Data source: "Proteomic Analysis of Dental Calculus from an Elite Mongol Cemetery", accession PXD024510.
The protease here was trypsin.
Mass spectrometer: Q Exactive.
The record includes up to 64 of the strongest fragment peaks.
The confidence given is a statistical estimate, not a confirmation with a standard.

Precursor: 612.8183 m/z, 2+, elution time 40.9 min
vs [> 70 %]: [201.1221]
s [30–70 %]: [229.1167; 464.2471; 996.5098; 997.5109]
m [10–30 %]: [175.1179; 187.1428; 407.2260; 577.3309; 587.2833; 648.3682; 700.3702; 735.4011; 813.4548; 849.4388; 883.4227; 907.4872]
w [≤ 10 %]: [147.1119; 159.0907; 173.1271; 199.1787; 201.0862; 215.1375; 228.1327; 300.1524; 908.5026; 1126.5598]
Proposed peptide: VEFNSALGPYK
Chance of being right: 99%
Runners-up: n/a
Formula: C57H85N13O17
Calculated mass: 1223.6186 Da
Precursor error: +2.8 ppm
Backbone bonds with an ion: 8 of 10
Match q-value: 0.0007
Stretches of unproven order: V1-E2, P9-Y10
Fragment assignments:
- y1 +K, 147.11
- y3 +PY, 407.23
- y4 +G, 464.25
- y5 +L, 577.33
- y6 +A, 648.37
- y7 +S, 735.40
- y8 +N, 849.44
- y9 +F, 996.51
- b2 +VE, 229.12
- a2, 201.12
- y9 13C, 997.51